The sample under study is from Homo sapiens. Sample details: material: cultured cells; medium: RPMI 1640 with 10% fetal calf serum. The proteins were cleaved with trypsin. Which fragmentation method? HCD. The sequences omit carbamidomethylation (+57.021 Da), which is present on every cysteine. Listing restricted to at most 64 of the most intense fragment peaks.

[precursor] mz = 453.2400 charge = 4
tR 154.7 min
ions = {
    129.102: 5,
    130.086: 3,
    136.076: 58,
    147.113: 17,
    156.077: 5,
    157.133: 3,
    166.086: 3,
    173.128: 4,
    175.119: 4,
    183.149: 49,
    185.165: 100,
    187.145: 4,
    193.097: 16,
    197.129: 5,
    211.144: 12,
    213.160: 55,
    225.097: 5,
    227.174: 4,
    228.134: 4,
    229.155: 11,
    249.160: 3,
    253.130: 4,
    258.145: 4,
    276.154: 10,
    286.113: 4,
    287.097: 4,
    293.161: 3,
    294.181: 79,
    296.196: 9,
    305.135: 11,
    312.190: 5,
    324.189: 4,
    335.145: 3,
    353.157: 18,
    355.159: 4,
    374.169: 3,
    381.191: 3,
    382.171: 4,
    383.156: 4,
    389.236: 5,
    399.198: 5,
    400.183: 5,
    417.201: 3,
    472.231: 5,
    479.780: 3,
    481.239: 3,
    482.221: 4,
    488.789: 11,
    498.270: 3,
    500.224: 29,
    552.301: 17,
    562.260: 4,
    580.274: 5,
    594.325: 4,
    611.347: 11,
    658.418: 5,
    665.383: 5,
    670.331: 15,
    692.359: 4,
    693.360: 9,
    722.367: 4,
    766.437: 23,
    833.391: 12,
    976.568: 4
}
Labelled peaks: y1 +K at 147.11; y2 +E at 276.15; y3 +L at 389.24; y4 +Y at 552.30; y5 +L at 665.38; y6 +T at 766.44; y8 +PI at 976.57; y8++ at 488.79; b2 +HS at 225.10; b3 +Q at 353.16; b4 +F at 500.22; b6 +LG at 670.33; b7 +Y at 833.39; b7++ at 417.20; y1-H2O at 129.10; y1-NH3 at 130.09; y2-H2O at 258.15; y5-H2O++ at 324.19; y8-H2O++ at 479.78; b3-H2O at 335.15; a4 at 472.23; internal PIT-H2O at 294.18; internal PIT at 312.19; imm(Y) at 136.08
Ranked matches: {"HSQFLGYPITLYLEK picked at isotope +1": 0.90}
Calculated mass: 1807.9509 Da
Intensity explained: 46%
Bonds covered: 11 of 14
Order not shown by the fragments: H1-S2, L5-G6, P8-I9